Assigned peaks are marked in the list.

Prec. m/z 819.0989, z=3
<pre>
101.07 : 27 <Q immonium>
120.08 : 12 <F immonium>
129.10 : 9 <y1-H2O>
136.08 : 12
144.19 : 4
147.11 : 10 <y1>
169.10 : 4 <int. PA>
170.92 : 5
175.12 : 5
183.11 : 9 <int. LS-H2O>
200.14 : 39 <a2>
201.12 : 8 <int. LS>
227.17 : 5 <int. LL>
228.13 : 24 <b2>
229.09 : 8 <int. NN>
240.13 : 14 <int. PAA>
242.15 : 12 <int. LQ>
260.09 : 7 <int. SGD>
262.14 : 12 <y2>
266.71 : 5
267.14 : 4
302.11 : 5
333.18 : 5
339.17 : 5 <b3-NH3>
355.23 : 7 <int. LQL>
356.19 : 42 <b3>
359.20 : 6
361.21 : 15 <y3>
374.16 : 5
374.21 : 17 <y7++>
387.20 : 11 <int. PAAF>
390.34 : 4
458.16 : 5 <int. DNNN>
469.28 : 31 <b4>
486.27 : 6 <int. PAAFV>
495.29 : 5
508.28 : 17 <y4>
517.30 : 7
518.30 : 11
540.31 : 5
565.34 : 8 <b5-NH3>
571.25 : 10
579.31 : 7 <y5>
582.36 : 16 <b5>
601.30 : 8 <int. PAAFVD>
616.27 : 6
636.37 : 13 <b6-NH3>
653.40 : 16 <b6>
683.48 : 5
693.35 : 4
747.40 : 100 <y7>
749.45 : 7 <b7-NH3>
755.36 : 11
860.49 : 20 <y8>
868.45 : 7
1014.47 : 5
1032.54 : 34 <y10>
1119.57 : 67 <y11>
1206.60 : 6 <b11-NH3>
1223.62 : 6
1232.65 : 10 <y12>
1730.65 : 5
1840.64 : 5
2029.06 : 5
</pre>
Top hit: NLQLLALDNNNLSGDIPAAFVDK (99%)
Mods: none; Molecular formula: C108H175N29O36; Calculated mass: 2454.2755 Da; Precursor error: -0.2 ppm; Share of listed intensity explained: 81%; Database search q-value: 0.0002; Measured neutral mass: 2454.275 Da

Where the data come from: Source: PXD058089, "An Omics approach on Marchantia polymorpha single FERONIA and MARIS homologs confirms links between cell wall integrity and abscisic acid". The sample is from Marchantia polymorpha. Sample conditions: run type: fraction series; material: thallus with rhizoids; pooled conditions: Tak-1, Tak-2, Mpfer-1, Mpmri-1; extract: strong cation exchange fractionation; fraction: SCX fraction 6. The peptides come from proteins digested with trypsin. Mass spectrometer Q Exactive Plus, fragmentation HCD.